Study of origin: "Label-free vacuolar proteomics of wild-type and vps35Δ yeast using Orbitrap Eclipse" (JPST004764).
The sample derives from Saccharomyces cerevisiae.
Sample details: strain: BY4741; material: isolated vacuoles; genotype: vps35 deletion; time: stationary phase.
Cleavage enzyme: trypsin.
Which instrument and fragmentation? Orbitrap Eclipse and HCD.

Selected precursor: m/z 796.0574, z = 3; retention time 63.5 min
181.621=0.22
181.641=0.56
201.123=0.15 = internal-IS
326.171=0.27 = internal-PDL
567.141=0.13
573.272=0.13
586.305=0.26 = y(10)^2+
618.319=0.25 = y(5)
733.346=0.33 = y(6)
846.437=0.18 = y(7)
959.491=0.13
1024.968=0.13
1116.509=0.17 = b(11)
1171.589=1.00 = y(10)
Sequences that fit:
- SDDVEATLDGLVPDLLDENISR (prob. 0.60)